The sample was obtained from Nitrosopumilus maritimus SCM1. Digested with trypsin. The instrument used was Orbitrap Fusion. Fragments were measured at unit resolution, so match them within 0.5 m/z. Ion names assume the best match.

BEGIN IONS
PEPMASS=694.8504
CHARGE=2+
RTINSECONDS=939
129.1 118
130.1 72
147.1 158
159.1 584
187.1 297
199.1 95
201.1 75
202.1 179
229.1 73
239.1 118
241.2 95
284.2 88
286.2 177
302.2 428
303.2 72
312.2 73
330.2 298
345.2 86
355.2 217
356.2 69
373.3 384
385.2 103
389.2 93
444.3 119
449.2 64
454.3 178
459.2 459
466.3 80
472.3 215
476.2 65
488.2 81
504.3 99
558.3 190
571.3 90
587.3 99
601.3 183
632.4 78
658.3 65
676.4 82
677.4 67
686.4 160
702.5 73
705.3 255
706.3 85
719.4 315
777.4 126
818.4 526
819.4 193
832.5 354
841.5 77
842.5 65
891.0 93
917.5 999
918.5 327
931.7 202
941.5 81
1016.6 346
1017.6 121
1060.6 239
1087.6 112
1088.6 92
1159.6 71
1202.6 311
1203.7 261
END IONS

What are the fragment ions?
917.5: y(8)
159.1: a(2)
818.4: y(7)
459.2: y(8) 2+ or y(4)-NH3
302.2: b(3)
373.3: b(4)
1016.6: y(9)
918.5: y(8) isotope
1202.6: y(11)
330.2: y(3)-NH3
187.1: b(2)
1203.7: y(11) isotope
705.3: y(6)
355.2: b(4)-H2O
472.3: b(5)
819.4: y(7) isotope
454.3: b(5)-H2O
147.1: y(1)
1017.6: y(9) isotope
444.3: a(5)
129.1: y(1)-H2O
1087.6: y(10)
1088.6: y(10) isotope
571.3: b(6)
284.2: b(3)-H2O
345.2: a(4)
706.3: y(6) isotope
201.1: y(2)-NH3
476.2: y(4)

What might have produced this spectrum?
SVDAVVINDEEAK
Estimated probability: 0.99

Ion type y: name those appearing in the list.
y1, y4, y6, y7, y8, y9, y10 and y11.